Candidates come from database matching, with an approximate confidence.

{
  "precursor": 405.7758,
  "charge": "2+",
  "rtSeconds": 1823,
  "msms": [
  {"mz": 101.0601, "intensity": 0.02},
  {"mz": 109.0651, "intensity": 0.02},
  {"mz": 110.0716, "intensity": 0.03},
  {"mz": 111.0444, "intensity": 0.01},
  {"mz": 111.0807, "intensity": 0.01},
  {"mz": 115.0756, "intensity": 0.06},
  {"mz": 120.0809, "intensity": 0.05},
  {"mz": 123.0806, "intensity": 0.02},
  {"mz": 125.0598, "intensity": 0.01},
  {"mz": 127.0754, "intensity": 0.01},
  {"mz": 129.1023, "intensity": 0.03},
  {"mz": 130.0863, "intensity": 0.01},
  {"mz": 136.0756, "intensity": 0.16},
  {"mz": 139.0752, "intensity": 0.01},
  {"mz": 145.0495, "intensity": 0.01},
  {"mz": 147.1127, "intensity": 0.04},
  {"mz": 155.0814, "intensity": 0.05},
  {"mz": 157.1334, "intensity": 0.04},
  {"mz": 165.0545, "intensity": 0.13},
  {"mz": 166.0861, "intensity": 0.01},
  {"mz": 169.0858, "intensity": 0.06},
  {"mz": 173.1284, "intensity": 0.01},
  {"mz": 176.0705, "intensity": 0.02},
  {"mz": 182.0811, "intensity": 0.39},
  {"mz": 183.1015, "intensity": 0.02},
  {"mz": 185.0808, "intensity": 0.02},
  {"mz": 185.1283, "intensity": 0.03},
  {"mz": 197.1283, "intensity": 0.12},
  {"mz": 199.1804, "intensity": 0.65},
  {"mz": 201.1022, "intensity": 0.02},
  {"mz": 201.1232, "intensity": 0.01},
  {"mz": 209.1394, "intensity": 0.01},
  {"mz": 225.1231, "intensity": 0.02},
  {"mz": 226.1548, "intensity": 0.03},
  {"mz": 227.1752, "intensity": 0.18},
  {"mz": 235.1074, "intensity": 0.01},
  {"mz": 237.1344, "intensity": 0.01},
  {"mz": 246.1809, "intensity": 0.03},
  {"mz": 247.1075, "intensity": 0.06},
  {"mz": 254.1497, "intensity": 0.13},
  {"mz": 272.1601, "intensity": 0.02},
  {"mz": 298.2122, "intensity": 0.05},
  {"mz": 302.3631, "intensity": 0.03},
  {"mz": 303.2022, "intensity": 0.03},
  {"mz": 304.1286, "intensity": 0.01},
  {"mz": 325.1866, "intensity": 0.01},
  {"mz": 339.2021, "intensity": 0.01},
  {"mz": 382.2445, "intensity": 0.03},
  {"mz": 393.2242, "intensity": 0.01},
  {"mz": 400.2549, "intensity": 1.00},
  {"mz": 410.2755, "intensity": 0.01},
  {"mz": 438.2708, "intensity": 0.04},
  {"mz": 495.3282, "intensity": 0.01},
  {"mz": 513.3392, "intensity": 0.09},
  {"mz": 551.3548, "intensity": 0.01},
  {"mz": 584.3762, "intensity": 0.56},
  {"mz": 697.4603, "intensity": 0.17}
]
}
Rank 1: LLAIPGVK (confidence 99%)
Modifications: none; Elemental formula: C39H71N9O9; Calculated monoisotopic mass: 809.5375 Da; Matched intensity: 66%; Bonds covered: 7 of 7; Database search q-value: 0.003; Specificity: one end was not made by the enzyme; Stretches of unproven order: none
Fragment matches: {"400.2549": "y4", "199.1804": "a2", "584.3762": "y6", "227.1752": "b2", "697.4603": "y7", "254.1497": "internal PGV", "513.3392": "y5", "155.0814": "internal PG", "298.2122": "b3", "147.1127": "y1", "157.1334": "internal LA-28", "382.2445": "y4-18", "246.1809": "y2", "185.1283": "internal LA", "303.2022": "y3", "129.1023": "y1-18", "130.0863": "y1-17", "339.2021": "internal AIPG"}

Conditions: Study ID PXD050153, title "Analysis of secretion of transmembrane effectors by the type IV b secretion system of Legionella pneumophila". Species of origin: Legionella pneumophila. Enzyme used for proteolysis: trypsin. Note that the data were acquired on Q Exactive with HCD fragmentation.